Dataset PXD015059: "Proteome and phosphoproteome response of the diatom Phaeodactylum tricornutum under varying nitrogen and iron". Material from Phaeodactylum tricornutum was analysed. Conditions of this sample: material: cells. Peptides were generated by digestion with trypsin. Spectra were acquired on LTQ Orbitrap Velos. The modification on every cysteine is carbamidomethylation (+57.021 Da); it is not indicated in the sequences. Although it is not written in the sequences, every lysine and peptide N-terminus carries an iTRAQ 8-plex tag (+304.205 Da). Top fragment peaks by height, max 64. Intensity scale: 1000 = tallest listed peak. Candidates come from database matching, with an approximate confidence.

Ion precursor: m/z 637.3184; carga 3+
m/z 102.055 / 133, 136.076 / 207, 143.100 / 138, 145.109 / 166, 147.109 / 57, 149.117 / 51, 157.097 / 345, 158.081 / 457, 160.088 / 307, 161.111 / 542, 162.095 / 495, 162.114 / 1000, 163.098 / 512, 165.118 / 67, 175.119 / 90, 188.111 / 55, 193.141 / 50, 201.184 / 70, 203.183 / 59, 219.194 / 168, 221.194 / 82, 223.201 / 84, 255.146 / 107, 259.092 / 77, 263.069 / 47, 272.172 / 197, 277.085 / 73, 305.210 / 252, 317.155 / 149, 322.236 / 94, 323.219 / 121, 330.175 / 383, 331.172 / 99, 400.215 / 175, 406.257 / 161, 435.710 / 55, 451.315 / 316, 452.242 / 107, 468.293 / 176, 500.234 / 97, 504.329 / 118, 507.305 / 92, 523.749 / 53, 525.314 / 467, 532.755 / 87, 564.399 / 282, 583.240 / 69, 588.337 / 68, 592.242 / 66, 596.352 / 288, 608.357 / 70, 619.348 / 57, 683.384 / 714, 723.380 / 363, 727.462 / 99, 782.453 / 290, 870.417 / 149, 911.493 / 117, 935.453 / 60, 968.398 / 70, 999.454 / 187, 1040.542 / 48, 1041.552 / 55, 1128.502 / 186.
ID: TTTDM[Oxidation]EEVSAGPVPR
Chance of being right: 99%
Mods: oxidation on M5; Chemical formula: C72[13C]7H132N21[15N]O30S; Source protein: ubiquitinyl hydrolase 1 (PHATRDRAFT_21982, B7G568); Residues: 398-412; Organism: Phaeodactylum tricornutum; Measured neutral mass: 1908.933 Da
What each peak is: 102.055 (E immonium), 175.119 (y1), 255.146 (y2-NH3), 272.172 (y2), 305.210 (tag ion), 406.257 (b1), 468.293 (y4), 507.305 (b2), 525.314 (y5), 596.352 (y6), 608.357 (b3), 683.384 (y7), 723.380 (b4), 782.453 (y8), 870.417 (b5), 911.493 (y9), 999.454 (b6), 1040.542 (y10), 1041.552 (y10 isotope), 1128.502 (b7)